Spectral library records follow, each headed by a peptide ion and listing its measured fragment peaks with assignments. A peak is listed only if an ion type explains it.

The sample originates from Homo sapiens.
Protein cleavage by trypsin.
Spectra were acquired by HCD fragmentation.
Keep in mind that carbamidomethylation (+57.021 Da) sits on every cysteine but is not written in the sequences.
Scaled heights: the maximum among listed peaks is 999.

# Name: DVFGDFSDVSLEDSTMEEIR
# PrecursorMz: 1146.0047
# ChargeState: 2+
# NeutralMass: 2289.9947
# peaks
1309.5935;999 (y11)
982.4196;485 (b9)
1039.4569;470 (y18++ M+1)
1109.4802;458 (y9)
980.4409;319 (y8)
1222.5621;315 (y10)
1038.9545;285 (y18++)
1610.7190;234 (y14)
768.3183;231 (b7)
681.2899;228 (b6)
1408.6608;221 (y12)
883.3566;207 (b8)
546.2899;203 (y4)
1523.7007;176 (y13)
417.2467;166 (y3)
175.1187;160 (y1)
865.4058;157 (y7)
534.2189;155 (b5)
215.1023;126 (b2)
1069.4438;126 (b10)
320.1233;118 (internal-FGD)
677.3260;117 (y5)
288.2008;94 (y2)
120.0813;67 (imm. F)
750.3087;67 (b7-H2O)
1164.5206;59 (b11-H2O)
964.3996;57 (b9-H2O)
1757.7982;52 (y15)
187.1075;51 (a2)
954.4249;49 (a9)
362.1708;46 (b3)
965.4261;45 (y17++)
516.2125;44 (b5-H2O)
778.3748;42 (y6)
1051.4521;41 (b10-H2O)
419.1927;40 (b4)
653.2910;39 (a6)
//
Match confidence: 99%

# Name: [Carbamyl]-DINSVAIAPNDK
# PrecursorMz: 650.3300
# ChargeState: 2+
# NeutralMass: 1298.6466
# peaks
473.2382;999 (y4)
728.3922;811 (y7)
544.2725;661 (y5)
455.1856;412 (b4-H2O)
272.1227;291 (b2)
554.2581;249 (b5-H2O)
657.3572;249 (y6)
827.4659;220 (y8)
914.4999;211 (y9)
129.1023;198 (y1-H2O)
147.1125;160 (y1)
643.3020;151 (b6)
327.1286;150 (internal-PND)
386.1669;127 (b3)
572.2626;114 (b5)
1028.5305;110 (y10)
130.0865;102 (y1-NH3)
283.1417;82 (internal-APN)
301.1488;61 (internal-NSV)
526.2672;57 (y5-H2O)
527.2465;57 (y5-NH3)
//
Match confidence: 99%

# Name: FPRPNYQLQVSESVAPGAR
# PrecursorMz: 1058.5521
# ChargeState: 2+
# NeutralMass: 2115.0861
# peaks
1050.0460;999 (p-NH3++)
1716.8746;427 (b15)
383.2050;373 (y4-NH3)
657.3678;362 (y7)
401.2308;315 (b3)
1049.5521;305 (p-H2O++)
400.2315;283 (y4)
936.4925;281 (y17++)
1715.8824;261 (y16)
175.1192;220 (y1)
1460.7361;166 (b12 M+1)
1459.7346;148 (b12)
454.2384;92 (y5-NH3)
471.2678;91 (y5)
1645.8351;76 (b14)
1213.6606;71 (y12)
1941.9725;66 (b18)
873.4456;54 (y9)
1100.5785;54 (y11)
1688.8781;49 (a15)
1243.6554;49 (b10)
927.9767;48 (y17-NH3++)
1431.7354;48 (a12)
570.3392;46 (y6)
972.5125;46 (y10)
1341.7307;45 (y13)
226.1197;43 (internal-APG)
858.4359;27 (y16++)
157.1086;27 (y1-H2O)
1144.5905;25 (b9)
1618.8337;22 (y15)
612.3271;21 (b5)
1913.9896;21 (a18)
1504.7729;21 (y14)
1546.7610;21 (b13)
999.5118;21 (b8-NH3)
773.8836;20 (b13++)
985.0114;19 (y18++)
//
Match confidence: 99%